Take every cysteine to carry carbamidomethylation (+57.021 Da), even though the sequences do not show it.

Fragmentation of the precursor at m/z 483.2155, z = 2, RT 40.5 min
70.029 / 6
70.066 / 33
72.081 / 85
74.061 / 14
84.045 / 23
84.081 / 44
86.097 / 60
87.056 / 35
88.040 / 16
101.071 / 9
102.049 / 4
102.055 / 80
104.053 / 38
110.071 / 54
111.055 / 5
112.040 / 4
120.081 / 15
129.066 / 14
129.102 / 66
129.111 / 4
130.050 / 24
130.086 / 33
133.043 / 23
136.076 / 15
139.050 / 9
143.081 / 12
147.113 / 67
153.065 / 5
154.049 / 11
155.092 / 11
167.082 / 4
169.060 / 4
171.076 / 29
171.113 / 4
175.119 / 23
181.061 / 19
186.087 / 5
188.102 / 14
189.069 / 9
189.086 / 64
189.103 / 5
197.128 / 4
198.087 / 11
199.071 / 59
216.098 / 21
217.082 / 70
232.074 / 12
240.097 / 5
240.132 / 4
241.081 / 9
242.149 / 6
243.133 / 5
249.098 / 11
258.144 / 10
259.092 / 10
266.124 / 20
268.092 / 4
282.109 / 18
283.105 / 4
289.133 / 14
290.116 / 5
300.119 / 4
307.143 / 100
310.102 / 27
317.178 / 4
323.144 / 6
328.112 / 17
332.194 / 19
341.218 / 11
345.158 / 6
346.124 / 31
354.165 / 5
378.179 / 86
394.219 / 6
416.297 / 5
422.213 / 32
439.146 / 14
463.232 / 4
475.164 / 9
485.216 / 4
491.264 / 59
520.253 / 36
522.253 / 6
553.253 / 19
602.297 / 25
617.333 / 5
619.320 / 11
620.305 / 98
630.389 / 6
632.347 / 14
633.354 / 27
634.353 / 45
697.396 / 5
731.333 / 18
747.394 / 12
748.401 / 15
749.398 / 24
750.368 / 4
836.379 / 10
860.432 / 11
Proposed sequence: [Acetyl]-SSEELACK
Conf.: 0.99
Modified residues: acetylation on the N-terminus; Elemental formula: C38H64N10O17S; Theoretical neutral mass: 964.4172 Da; Precursor mass error: -0.7 ppm; Share of listed intensity explained: 53%; Bonds covered: 7 of 7; Source protein: EF-hand domain-containing protein D1 (Efhd1, Q9D4J1); Precursor neutral mass: 964.416 Da; Residues the ladder does not order: none
Annotation: 147.113 (y1); 307.143 (y2); 378.179 (y3); 491.264 (y4); 620.305 (y5); 836.379 (y7); 130.050 (b1); 217.082 (b2); 346.124 (b3); 475.164 (b4); 129.102 (y1-18); 130.086 (y1-17); 289.133 (y2-18); 290.116 (y2-17); 602.297 (y5-18); 731.333 (y6-18); 199.071 (b2-18); 328.112 (b3-18); 102.055 (a1); 189.086 (a2); 232.074 (internal AC); 241.081 (internal EE-18); 243.133 (internal EL); 259.092 (internal EE); 345.158 (internal LAC); 84.045 (immonium E-18); 84.081 (immonium K-17); 86.097 (immonium L/I); 133.043 (immonium C(cam))

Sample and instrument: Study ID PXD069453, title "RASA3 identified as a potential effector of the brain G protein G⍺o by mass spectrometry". The material is from Mus musculus. Conditions of this sample: material: whole brain lysate immunoprecipitate; treatment: control IgG IP; extract: gel plug in-gel tryptic digest. The proteins were cleaved with trypsin. Acquisition instrument: Q Exactive Plus.